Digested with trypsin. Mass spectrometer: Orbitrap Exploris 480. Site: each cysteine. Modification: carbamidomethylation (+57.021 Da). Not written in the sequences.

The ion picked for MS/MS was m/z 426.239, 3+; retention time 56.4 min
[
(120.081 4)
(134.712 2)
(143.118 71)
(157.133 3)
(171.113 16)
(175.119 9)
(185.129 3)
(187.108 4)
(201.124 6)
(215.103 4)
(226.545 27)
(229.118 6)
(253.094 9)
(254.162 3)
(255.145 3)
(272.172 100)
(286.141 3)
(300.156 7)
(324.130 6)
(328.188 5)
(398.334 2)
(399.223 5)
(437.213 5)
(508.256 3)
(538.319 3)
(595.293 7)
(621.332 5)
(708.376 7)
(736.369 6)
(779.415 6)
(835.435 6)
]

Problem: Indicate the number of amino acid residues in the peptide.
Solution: Length: 12 residues.

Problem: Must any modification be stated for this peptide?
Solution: The answer is no.

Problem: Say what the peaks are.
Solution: 272.17 y(2)+, 143.12 a(2)+, 171.11 b(2)+, 253.09 int HD, 175.12 y(1)+, 595.29 y(5)+, 300.16 int DLA, 708.38 y(6)+, 324.13 int AHD, 201.12 int DL-CO, 779.42 y(7)+, 229.12 int DL, 328.19 int IVD, 437.21 int LAHD, 399.22 int VDLA, 215.10 int VD, 187.11 int VD-CO, 157.13 int LA-CO, 255.15 y(2)-NH3+, 254.16 y(2)-H2O+, 185.13 int LA

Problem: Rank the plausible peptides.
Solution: GIVDLALAHDPR - 99%

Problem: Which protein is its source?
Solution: J domain-containing protein (FOMPIDRAFT_1033464, S8F5H5, Fomitopsis schrenkii), residues 294 to 305.